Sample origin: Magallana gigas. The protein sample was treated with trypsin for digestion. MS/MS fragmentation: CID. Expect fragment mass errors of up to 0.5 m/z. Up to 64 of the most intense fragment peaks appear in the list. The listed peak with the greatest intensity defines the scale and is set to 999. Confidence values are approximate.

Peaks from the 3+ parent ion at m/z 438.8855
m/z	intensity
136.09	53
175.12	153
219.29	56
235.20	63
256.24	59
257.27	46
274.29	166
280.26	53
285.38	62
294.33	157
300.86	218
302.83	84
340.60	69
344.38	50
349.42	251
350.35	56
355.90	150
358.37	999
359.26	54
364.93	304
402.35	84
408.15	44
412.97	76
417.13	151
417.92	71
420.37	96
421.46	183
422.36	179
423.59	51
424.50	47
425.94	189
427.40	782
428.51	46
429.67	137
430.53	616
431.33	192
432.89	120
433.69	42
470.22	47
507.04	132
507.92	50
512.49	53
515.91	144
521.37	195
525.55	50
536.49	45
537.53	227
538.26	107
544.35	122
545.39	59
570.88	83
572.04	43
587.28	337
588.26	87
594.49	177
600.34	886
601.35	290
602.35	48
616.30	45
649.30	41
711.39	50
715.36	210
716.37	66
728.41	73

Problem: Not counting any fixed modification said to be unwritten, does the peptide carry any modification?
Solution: No, there is none to report.

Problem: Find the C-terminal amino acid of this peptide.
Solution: Arginine (R).

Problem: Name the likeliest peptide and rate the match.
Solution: VRDSEQYYVR (99%)

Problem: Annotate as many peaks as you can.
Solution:
358.37,b6²⁺
600.34,y4
587.28,b5
364.93,y5²⁺
601.35,y4 13C
349.42,b6-H2O²⁺
300.86,y4²⁺
715.36,b6
521.37,b8²⁺ or y8-H2O²⁺
274.29,y2
294.33,b5²⁺
175.12,y1
432.89,precursor-H2O³⁺
588.26,b5 13C
570.88,b9²⁺
728.41,y5
716.37,b6 13C
136.09,immonium Y
711.39,y5-NH3

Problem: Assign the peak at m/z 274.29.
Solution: The identity of the m/z 274.29 peak is y2: the last 2 residues (VR), charge 1+.